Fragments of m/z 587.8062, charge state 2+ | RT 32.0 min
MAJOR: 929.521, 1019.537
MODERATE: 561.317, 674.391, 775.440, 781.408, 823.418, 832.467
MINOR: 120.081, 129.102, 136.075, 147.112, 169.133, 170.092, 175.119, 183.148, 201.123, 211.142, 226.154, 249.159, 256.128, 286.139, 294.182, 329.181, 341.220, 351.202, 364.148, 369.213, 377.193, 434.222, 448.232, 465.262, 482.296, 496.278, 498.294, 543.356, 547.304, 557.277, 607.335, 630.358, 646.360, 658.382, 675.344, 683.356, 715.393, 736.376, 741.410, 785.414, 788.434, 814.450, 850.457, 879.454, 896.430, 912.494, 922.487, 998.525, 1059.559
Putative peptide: NMPGTIIAMAR
Est. probability: 99%
Molecular formula: C49H87N15O14S2 | Monoisotopic mass: 1173.5998 Da | Mass error: -1.7 ppm | Observed mass: 1173.598 Da | Order taken from the database: N1-M2, M9-A10
Annotated peaks:
- 175.119: y1
- 377.193: y3
- 448.232: y4
- 561.317: y5
- 674.391: y6
- 775.440: y7
- 832.467: y8
- 929.521: y9
- 465.262: y9^2+
- 814.450: y8-H2O
- 912.494: y9-NH3
- 256.128: internal PGT
- 369.213: internal PGTI
- 482.296: internal PGTII

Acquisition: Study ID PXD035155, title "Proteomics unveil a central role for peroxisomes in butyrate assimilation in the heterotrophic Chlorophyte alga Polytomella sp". Sampled organism(s): Polytomella sp. SAG 198.80. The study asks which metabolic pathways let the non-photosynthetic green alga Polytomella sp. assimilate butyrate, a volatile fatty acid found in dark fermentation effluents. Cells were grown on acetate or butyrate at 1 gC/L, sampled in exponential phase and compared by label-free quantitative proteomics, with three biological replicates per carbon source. Sample details: strain: SAG 198.80; material: cells; medium: HBP medium with butyrate (1 gC/L); time: exponential growth phase. Peptides were produced with trypsin as the protease. Mass spectrometer: Q Exactive HF.